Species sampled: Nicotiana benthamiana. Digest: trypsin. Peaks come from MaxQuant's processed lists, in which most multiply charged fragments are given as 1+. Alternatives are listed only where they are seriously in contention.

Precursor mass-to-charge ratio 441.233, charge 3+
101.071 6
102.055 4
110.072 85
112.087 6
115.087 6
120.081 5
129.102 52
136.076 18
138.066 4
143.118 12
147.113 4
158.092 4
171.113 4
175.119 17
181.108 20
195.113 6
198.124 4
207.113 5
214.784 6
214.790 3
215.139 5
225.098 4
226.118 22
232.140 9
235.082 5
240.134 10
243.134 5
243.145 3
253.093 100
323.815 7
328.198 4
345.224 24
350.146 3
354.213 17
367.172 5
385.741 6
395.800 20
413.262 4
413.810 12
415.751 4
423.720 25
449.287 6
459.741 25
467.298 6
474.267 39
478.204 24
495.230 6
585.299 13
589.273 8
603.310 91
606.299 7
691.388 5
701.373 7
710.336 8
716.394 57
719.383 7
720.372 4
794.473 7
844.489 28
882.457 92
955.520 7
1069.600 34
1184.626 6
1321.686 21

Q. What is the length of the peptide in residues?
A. It has 11 residues.

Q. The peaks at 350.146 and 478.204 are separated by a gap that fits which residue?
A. The observed gap, 128.058, agrees with the residue mass of glutamine (Q), 128.059.

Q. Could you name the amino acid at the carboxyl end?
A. It is arginine (R).

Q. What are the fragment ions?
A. y1 at 175.119; y2 at 232.140; y3 at 345.224; y4 at 474.267; y5 at 603.310; y6 at 716.394; y7 at 844.489; y9 at 1069.600; y10 at 1184.626; b2 at 253.093; b3 at 350.146; b4 at 478.204; b5 at 606.299; b6 at 719.383; y1-NH3 at 158.092; y3-NH3 at 328.198; y5-H2O at 585.299; y8-NH3 at 955.520; b2-H2O at 235.082; b5-NH3 at 589.273; b6-H2O at 701.373; a2 at 225.098; a6 at 691.388; parent at 1321.686; internal LG-CO at 143.118; internal LG at 171.113; internal PQ-CO at 198.124; internal LE-CO at 215.139; internal PQ at 226.118; internal LE at 243.134; internal PQK at 354.213; internal PQKL at 467.298; Imm-Q at 101.071; Imm-E at 102.055; Imm-H at 110.072; Imm-R-NH3 at 112.087

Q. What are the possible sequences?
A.
1. HDPQKLEELGR	99%